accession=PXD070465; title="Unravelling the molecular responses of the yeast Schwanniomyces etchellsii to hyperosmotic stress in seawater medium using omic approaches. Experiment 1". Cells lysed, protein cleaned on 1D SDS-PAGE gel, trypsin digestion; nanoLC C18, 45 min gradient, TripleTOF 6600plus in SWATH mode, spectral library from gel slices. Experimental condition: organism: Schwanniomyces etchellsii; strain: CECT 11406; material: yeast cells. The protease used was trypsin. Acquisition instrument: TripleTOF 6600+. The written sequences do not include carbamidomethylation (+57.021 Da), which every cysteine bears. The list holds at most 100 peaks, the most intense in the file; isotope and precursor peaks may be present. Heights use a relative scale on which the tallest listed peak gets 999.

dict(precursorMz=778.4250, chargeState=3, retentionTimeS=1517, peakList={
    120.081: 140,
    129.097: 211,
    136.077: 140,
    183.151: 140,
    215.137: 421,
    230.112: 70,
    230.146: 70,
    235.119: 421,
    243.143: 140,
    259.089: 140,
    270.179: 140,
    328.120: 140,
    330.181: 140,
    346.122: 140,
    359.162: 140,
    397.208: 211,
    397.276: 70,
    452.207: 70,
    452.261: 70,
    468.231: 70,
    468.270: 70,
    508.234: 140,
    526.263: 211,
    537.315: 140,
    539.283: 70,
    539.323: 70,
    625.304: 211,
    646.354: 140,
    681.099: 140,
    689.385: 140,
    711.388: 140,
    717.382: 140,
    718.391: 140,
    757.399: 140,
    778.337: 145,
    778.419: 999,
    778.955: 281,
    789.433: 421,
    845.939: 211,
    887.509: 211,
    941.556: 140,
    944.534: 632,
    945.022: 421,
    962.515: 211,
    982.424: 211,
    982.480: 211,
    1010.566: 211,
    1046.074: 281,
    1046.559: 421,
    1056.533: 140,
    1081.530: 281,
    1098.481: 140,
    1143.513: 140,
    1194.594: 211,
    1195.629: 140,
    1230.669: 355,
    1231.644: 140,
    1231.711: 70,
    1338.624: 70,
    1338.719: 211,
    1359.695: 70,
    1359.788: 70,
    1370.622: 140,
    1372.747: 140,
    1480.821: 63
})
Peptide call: ELATEVLPHLPTAVEEDTLKK
ID confidence: 0.90
Calculated mass: 2332.2526 Da
Error: +0.2 ppm
Explained intensity: 19%
Backbone bonds with an ion: 6 of 20
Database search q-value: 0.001
Peaks accounted for:
- y11, 1230.67
- y13, 1480.82
- y14 2+, 789.43
- y18 2+, 1010.57
- y19 2+, 1046.07
- b13, 1372.75
- b4-H2O, 397.21
- b5-H2O, 526.26
- a2, 215.14